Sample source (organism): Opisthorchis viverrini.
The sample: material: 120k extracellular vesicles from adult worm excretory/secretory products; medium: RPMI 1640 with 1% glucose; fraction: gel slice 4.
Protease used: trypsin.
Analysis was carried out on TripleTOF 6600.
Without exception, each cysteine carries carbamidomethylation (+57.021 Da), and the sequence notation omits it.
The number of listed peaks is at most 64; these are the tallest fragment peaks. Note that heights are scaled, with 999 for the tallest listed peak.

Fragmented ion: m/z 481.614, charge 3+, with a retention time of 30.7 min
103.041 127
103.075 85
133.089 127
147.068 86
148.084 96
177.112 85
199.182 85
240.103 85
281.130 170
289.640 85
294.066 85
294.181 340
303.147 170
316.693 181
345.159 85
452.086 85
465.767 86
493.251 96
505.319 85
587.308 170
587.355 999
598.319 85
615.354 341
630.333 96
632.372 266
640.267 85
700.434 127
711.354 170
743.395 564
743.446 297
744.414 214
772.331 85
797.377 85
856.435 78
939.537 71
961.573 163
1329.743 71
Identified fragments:
y5	587.355
y5^2	294.181
y6 +L	700.434
y11	1329.743
b5	615.354
b6 +Q	743.395
y8-NH3	939.537
b5-NH3	598.319
Candidate: IPYLQQLPTTLR
How sure: 90%
Elemental formula: C67H111N17O18; Monoisotopic mass: 1441.8293 Da; Matched intensity: 42%; Bonds covered: 4 of 11; Residues the ladder does not order: P2-Q5, P8-R12